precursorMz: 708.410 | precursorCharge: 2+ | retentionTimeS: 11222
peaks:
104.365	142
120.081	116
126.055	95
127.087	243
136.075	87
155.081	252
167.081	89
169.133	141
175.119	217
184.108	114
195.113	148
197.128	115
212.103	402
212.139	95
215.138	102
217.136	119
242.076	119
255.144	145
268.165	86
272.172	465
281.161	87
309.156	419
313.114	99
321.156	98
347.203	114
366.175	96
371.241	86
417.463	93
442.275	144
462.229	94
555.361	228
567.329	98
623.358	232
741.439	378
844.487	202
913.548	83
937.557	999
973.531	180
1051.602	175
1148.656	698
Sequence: LGPPNPVWLAVPR
Confidence in the match: 0.99
PTMs: none; Elemental formula: C68H106N18O15; Monoisotopic mass: 1414.8085 Da; Explained intensity: 76%; Bond coverage: 10 of 12; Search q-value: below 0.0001; Precursor neutral mass: 1414.805 Da
Peak labels:
- y8, 937.557
- y10, 1148.656
- y2, 272.172
- int PPN, 309.156
- int PN, 212.103
- y6, 741.439
- int GP, 155.081
- int GP-CO, 127.087
- y11++, 623.358
- y5, 555.361
- y1, 175.119
- y9, 1051.602
- int PP, 195.113
- y2-NH3, 255.144
- y4, 442.275
- int PV-CO, 169.133
- int PV, 197.128
- int PN-CO, 184.108
- b4-H2O, 347.203
- int PVWLA, 567.329
- int GPPN, 366.175
- y3, 371.241
- b3, 268.165

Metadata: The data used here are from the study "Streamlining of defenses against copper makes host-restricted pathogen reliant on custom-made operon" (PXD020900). The material is from Bordetella bronchiseptica. Recorded for this sample: material: cells; medium: Stainer-Scholte medium. Proteins were cut into peptides with trypsin. For these measurements the instrument was Q Exactive.